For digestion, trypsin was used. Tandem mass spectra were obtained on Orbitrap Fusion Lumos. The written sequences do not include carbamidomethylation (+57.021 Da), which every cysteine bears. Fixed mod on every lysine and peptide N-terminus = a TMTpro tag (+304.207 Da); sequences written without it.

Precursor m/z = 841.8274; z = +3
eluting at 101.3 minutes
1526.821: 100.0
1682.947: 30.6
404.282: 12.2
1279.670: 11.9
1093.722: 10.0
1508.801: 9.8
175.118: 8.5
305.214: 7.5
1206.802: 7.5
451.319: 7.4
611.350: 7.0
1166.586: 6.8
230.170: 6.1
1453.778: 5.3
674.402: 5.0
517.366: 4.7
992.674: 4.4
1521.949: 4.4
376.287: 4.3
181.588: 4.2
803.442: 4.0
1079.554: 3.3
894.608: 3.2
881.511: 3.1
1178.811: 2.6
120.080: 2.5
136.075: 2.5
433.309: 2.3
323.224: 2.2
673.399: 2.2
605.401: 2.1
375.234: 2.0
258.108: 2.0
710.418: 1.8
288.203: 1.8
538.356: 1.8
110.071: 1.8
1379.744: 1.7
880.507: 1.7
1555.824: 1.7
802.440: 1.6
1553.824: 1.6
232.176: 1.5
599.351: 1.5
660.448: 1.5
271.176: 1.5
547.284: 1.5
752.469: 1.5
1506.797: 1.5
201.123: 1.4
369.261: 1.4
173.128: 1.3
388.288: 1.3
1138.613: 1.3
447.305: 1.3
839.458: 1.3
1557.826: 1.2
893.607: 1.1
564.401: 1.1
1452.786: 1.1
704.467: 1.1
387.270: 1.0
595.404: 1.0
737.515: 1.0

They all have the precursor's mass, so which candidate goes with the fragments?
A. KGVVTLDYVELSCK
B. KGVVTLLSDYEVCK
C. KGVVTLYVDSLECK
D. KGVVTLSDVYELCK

KGVVTLLSDYEVCK, candidate B.

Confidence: confident, 99%
Peak labels:
mz,ion
451.319,y1
611.350,y2
710.418,y3
839.458,y4
737.515,b1
369.261,b1(2+)
893.607,b3
447.305,b3(2+)
992.674,b4
1093.722,b5
1206.802,b6
660.448,b7(2+)
1521.949,b9
433.309,y1-18
538.356,b5-18(2+)
752.469,b9-18(2+)
1178.811,a6
136.075,Imm-Y
305.214,cleaved tag
Looks chimeric with: VISFEEQVASIR [z=2] - y1 175.118, y2 288.203, y3 375.234, b2 517.366, y6 673.399, y7 802.440, b5 880.507